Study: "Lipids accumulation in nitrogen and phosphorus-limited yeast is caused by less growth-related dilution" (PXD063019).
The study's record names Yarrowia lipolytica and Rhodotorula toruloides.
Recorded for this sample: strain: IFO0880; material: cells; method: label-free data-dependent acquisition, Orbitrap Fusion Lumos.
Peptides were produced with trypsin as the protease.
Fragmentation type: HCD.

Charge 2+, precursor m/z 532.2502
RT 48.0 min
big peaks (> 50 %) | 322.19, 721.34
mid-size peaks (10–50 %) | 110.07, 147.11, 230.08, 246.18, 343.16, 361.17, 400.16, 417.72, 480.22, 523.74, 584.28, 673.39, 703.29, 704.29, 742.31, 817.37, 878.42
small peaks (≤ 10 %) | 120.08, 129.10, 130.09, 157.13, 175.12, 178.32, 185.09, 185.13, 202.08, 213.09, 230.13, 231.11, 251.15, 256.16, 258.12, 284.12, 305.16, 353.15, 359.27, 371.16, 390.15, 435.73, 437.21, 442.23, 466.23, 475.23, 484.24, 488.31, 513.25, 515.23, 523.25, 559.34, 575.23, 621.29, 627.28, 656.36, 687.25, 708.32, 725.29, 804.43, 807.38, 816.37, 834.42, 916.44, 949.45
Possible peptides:
* NDIHFDFR	0.99
Formula: C48H66N14O14
Monoisotopic mass: 1062.4883 Da
Precursor mass error: -2.3 ppm
Intensity explained: 63%
Cleavages seen: 7 of 7
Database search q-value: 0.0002
Observed mass: 1062.486 Da
Order not fixed by the main ion series: none
Peak identities: 110.07 imm H, 120.08 imm F, 175.12 y1, 202.08 a2, 230.08 b2, 251.15 int(IH), 305.16 y2-NH3, 322.19 y2, 343.16 b3, 361.17 y5(2+), 400.16 int(HFD), 417.72 y6(2+), 437.21 y3, 466.23 y7-H2O(2+), 475.23 y7(2+), 480.22 b4, 513.25 int(DIHF), 523.74 precursor-NH3(2+), 584.28 y4, 627.28 b5, 721.34 y5, 725.29 b6-NH3, 742.31 b6, 834.42 y6, 949.45 y7